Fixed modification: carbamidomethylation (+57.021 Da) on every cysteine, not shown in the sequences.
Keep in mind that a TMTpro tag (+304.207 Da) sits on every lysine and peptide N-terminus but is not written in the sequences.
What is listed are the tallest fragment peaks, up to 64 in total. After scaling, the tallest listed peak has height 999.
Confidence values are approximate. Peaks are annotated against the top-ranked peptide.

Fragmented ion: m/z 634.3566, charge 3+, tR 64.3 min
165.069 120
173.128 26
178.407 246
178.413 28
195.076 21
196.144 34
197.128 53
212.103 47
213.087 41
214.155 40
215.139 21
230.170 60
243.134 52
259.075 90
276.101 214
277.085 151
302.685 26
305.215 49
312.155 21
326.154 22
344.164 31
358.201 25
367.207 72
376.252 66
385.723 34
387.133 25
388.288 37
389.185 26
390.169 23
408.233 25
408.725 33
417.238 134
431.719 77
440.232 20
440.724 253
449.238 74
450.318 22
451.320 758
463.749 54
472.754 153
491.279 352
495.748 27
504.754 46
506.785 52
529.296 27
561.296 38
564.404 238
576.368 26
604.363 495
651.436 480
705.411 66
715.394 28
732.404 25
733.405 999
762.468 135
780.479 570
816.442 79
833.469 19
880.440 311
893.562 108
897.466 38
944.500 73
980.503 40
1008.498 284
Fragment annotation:
451.32 y1
564.40 y2
651.44 y3
780.48 y4
893.56 y5
376.25 b1
491.28 b2
604.36 b3
733.41 b4
880.44 b5
1008.50 b6
762.47 y4-H2O
715.39 b4-H2O
816.44 b5-CH4SO
944.50 b6-CH4SO
576.37 a3
705.41 a4
980.50 a6
215.14 LE-CO internal
243.13 LE internal
259.08 EM[Oxidation]-H2O internal
276.10 M[Oxidation]Q internal
277.09 EM[Oxidation] internal
389.19 M[Oxidation]QI internal
390.17 LEM[Oxidation] internal
305.22 tag ion
Ranked matches:
- ADLEM[Oxidation]QIESLK [99%]
Mods: oxidation on M5; Elemental formula: C70[13C]14H143N15[15N]4O27S; Theoretical neutral mass: 1900.0473 Da; Precursor mass error: +0.4 ppm; Explained intensity: 73%; Bond coverage: 10 of 10; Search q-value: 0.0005; Protein's organism: Homo sapiens

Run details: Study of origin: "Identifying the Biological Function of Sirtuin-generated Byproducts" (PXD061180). Organism(s): Homo sapiens. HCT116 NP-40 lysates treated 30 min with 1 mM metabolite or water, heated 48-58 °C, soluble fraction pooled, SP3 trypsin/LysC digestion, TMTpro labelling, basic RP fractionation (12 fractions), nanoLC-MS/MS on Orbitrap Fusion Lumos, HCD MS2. The sample: strain: HCT116; material: cell lysate; extract: soluble fraction after 48-58 °C heat gradient; multiplexed treatments: water control, O-acetyl-ADP-ribose, ADP-ribose, nicotinamide, NAD, AMP (1 mM each). Digestion protease: trypsin. The spectra come from Orbitrap Fusion Lumos, and fragmentation was by HCD.